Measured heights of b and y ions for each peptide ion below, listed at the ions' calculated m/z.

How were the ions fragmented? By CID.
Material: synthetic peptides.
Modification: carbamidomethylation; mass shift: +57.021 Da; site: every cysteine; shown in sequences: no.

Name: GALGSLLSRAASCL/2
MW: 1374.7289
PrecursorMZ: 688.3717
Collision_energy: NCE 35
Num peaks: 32
242.150 2 b3
292.133 20 y2
299.171 2 b4
379.165 36 y3
386.203 4 b5
428.256 1 b9++
439.232 1 y8++
450.202 8 y4
495.774 1 y9++
499.287 18 b6
499.293 18 b11++
521.239 13 y5
539.290 5 y10++
542.809 7 b12++
567.800 4 y11++
612.372 32 b7
622.824 67 b13++
624.342 17 y12++
659.861 12 y13++
677.340 33 y6
699.404 7 b8
764.372 89 y7
855.505 26 b9
877.456 44 y8
926.542 25 b10
990.540 11 y9
997.579 100 b11
1077.572 6 y10
1084.611 39 b12
1134.594 7 y11
1244.642 1 b13
1247.678 1 y12

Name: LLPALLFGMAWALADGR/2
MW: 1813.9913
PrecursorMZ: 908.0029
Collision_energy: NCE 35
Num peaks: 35
324.228 4 b3
347.167 9 y3
395.265 5 b4
418.204 26 y4
430.225 1 y8++
508.349 18 b5
524.256 6 y10++
531.289 26 y5
597.790 15 y11++
602.326 34 y6
621.433 26 b6
654.332 5 y12++
710.874 4 y13++
746.392 4 y14++
768.502 55 b7
788.405 73 y7
794.919 100 y15++
825.523 18 b8
851.461 37 y16++
859.442 32 y8
956.564 17 b9
990.483 25 y9
1027.601 47 b10
1047.504 66 y10
1194.572 52 y11
1213.680 34 b11
1284.717 30 b12
1307.656 21 y12
1397.801 28 b13
1420.741 3 y13
1468.839 16 b14
1491.778 1 y14
1583.865 8 b15
1588.830 1 y15
1640.887 5 b16

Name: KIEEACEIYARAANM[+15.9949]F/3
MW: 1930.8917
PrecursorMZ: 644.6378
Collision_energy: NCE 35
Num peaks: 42
186.118 1 b3++
242.186 1 b2
286.158 1 b5++
313.122 4 y2
363.174 1 y6++
366.173 1 b6++
371.229 1 b3
398.692 1 y7++
427.165 20 y3
430.695 1 b7++
480.224 4 y8++
487.237 5 b8++
498.202 4 y4
500.271 1 b4
536.766 1 y9++
568.768 5 b9++
569.239 6 y5
571.309 4 b5
601.287 2 y10++
604.287 6 b10++
681.302 1 y11++
682.337 13 b11++
716.821 1 y12++
717.856 11 b12++
725.340 4 y6
731.339 1 b6
753.375 100 b13++
781.342 1 y13++
796.377 6 y7
810.396 31 b14++
860.382 6 b7
883.914 69 b15++
902.406 3 y15++
959.440 9 y8
973.466 5 b8
1072.524 1 y9
1136.529 1 b9
1201.567 1 y10
1207.566 1 b10
1434.705 1 b12
1561.677 1 y13
1619.785 1 b14

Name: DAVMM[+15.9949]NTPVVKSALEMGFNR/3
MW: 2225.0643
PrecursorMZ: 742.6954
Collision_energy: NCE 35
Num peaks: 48
247.130 1 y4++
286.140 9 b3
289.162 3 y2
377.171 1 y6++
417.180 7 b4
433.713 3 y7++
436.230 8 y3
469.232 3 y8++
493.252 23 y4
512.748 4 y9++
564.216 8 b5
576.795 13 y10++
624.292 24 y5
626.329 12 y11++
645.315 18 b12++
675.864 8 y12++
678.259 14 b6
680.834 76 b13++
724.390 52 y13++
753.335 24 y6
774.914 14 y14++
779.306 12 b7
801.897 14 b15++
831.935 20 y15++
866.419 33 y7
867.417 37 b16++
876.359 12 b8
905.453 41 y16++
937.456 10 y8
969.462 6 b18++
970.973 100 y17++
975.427 12 b9
1020.507 14 y18++
1024.488 5 y9
1026.484 10 b19++
1056.026 3 y19++
1074.496 9 b10
1152.583 1 y10
1202.591 2 b11
1251.651 1 y11
1289.623 1 b12
1350.720 1 y12
1360.660 1 b13
1447.773 1 y13
1473.744 1 b14
1548.820 1 y14
1602.787 1 b15
1809.899 1 y16

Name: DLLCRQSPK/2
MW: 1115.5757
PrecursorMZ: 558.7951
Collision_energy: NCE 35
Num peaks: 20
229.118 7 b2
230.132 1 y4++
244.166 13 y2
331.198 5 y3
342.202 3 b3
388.198 6 y6++
393.700 1 b6++
437.216 2 b7++
444.740 24 y7++
459.256 3 y4
485.742 1 b8++
501.282 100 y8++
615.357 5 y5
658.334 5 b5
775.388 16 y6
786.393 7 b6
873.425 40 b7
888.472 9 y7
970.477 2 b8
1001.556 1 y8

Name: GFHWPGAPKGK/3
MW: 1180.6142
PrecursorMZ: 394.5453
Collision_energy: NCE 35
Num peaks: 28
147.113 1 y1
204.134 5 y2
205.097 8 b2
215.145 40 y4++
250.663 4 y5++
264.621 1 b4++
279.174 2 y6++
313.148 8 b5++
327.700 27 y7++
332.229 6 y3
342.156 37 b3
377.177 60 b7++
420.740 35 y8++
425.703 7 b8++
429.282 100 y4
489.269 53 y9++
489.751 38 b9++
500.319 14 y5
518.262 4 b10++
528.235 13 b4
557.341 16 y6
562.804 1 y10++
625.288 2 b5
654.393 29 y7
682.310 11 b6
753.347 15 b7
840.473 2 y8
850.399 1 b8

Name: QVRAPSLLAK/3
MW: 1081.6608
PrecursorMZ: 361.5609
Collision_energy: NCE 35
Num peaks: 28
147.113 5 y1
166.121 1 y3++
192.621 1 b3++
218.150 3 y2
222.663 1 y4++
228.134 1 b2
228.140 1 b4++
266.179 1 y5++
276.666 1 b5++
314.705 3 y6++
320.182 1 b6++
331.234 9 y3
350.224 100 y7++
376.724 1 b7++
384.235 1 b3
428.274 5 y8++
433.266 1 b8++
444.318 7 y4
455.272 1 b4
468.785 14 b9++
477.808 2 y9++
531.350 3 y5
552.325 1 b5
628.403 1 y6
639.357 1 b6
699.440 1 y7
752.441 1 b7
865.525 1 b8

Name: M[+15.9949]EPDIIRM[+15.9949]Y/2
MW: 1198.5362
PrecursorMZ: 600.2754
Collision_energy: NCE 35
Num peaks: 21
182.081 1 y1
277.085 23 b2
329.117 4 y2
356.197 1 y5++
374.138 1 b3
413.710 1 y6++
436.221 1 b7++
462.236 33 y7++
485.218 24 y3
489.165 4 b4
509.738 17 b8++
526.758 1 y8++
598.302 1 y4
602.249 1 b5
711.386 8 y5
715.333 12 b6
826.413 3 y6
871.434 5 b7
923.466 100 y7
1018.470 1 b8
1052.508 1 y8